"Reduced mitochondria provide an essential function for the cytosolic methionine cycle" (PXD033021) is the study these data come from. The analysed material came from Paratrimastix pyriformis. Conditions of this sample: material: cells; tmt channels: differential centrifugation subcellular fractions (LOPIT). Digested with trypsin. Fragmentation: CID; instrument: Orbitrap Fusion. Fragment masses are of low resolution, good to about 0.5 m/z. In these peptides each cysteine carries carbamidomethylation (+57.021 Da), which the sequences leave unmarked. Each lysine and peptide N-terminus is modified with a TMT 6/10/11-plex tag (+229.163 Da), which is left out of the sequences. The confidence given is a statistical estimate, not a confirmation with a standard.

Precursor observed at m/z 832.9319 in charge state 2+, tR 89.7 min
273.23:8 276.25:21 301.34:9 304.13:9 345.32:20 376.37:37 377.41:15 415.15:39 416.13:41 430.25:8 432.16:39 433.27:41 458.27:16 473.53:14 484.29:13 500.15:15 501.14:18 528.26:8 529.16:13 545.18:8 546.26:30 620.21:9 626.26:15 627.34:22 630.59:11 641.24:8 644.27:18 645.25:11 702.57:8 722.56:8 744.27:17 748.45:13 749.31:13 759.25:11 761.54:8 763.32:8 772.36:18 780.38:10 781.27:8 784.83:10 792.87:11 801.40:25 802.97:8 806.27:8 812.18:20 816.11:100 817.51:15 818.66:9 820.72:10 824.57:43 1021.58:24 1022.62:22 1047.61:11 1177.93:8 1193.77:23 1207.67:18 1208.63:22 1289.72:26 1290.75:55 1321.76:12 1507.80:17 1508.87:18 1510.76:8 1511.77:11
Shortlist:
1. DLWGSEEQDK (confidence 95%)
PTMs: only the fixed ones; Calculated monoisotopic mass: 1663.8459 Da; Error: +2.0 ppm; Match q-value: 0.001; Order taken from the database: G4-E6, E7-D9
Peaks accounted for: 345.32 [b1], 376.37 [y1], 458.27 [b2], 748.45 [y4], 1021.58 [y7], 1207.67 [y8], 1289.72 [b9]